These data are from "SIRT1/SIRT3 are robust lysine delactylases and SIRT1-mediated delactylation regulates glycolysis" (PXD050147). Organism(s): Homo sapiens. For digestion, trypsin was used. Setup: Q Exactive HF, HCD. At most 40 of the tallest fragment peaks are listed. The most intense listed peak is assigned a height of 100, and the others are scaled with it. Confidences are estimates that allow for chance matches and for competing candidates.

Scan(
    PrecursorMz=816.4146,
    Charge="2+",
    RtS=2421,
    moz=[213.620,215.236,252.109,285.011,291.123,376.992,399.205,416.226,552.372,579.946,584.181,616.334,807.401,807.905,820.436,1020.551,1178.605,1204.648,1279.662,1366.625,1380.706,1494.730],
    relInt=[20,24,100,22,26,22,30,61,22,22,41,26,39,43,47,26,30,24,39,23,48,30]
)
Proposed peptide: HNTTSAK[Lactyl]GFLSPGSR (90%)
PTMs: lactylation on K7
Theoretical neutral mass: 1630.8063 Da
Precursor error: +5.1 ppm
Intensity explained: 68%
From protein: Telomere-associated protein RIF1 (RIF1, Q5UIP0)
Order not shown by the fragments: S5-A6, G8-F9, L10-S11, P12-R15
Assignments:
252.109	b2+
399.205	y4-NH3+
416.226	y4+
616.334	y6+
807.401	prec-H2O++
807.905	prec-NH3++
820.436	y8+
1020.551	y9+
1178.605	y11+
1279.662	y12+
1380.706	y13+
1494.730	y14+